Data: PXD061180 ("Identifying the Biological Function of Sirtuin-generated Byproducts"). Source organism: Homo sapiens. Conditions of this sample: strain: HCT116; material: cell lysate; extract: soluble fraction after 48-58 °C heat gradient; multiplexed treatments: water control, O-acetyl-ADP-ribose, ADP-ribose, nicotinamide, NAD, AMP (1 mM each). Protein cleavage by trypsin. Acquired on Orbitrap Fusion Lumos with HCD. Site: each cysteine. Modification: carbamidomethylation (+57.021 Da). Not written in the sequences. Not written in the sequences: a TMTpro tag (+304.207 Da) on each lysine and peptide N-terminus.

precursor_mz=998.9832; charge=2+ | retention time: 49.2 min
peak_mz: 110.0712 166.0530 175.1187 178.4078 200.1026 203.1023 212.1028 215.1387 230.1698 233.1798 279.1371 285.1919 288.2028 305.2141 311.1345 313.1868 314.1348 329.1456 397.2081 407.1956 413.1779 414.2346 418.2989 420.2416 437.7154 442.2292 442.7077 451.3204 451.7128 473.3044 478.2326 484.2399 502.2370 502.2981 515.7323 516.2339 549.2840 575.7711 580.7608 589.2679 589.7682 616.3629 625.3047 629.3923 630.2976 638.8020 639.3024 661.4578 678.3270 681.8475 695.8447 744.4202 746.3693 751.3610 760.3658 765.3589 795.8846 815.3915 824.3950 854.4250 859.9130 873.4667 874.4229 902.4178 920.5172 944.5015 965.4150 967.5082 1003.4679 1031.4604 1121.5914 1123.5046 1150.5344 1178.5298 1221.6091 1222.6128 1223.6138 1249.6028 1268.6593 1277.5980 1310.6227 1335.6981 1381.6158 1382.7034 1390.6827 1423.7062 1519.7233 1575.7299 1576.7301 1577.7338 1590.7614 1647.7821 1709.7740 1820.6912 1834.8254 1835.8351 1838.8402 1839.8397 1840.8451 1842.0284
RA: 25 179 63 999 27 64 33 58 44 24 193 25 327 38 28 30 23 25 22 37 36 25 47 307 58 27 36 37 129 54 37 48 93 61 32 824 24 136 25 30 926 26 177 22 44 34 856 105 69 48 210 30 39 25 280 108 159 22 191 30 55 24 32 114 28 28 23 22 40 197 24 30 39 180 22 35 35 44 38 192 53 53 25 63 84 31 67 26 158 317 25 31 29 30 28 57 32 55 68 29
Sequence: DEESHEFVIEAGALM[Oxidation]
P(correct): 99%
PTMs: oxidation on M15 | Formula: C80[13C]7H134N18[15N]2O31S | Mass error: +4.9 ppm | Cleavages seen: 14 of 14 | From protein: DNA replication licensing factor MCM6 (MCM6, Q14566) | Residues: 436-450 | Taxon: Homo sapiens | Termini: one end was not made by the enzyme
Fragment assignments: 589.7682: b7²⁺ | 639.3024: b8²⁺ | 420.2416: b1 | 760.3658: b10²⁺ | 695.8447: b9²⁺ | 1031.4604: b6 | 279.1371: y2 | 1277.5980: b8 | 824.3950: b12²⁺ | 1178.5298: b7 | 166.0530: y1 | 795.8846: b11²⁺ | 902.4178: b5 | 765.3589: b4 | 1390.6827: b9 | 678.3270: b3 | 1519.7233: b10 | 215.1387: y2-CH4SO | 859.9130: b13²⁺ | 1249.6028: a8 | 630.2976: b8-H2O²⁺ | 1003.4679: a6 | 1150.5344: a7 | 305.2141: intact tag | 478.2326: y5 | 407.1956: y4 | 874.4229: a5 | 1647.7821: b12 | 589.2679: y6-H2O | 313.1868: internal AGAL | 200.1026: internal AGA | 110.0712: imm. H | 414.2346: y5-CH4SO | 751.3610: b10-H2O²⁺ | 1590.7614: b11 | 580.7608: b7-H2O²⁺ | 329.1456: internal EAGA | 549.2840: b2 | 815.3915: b12-H2O²⁺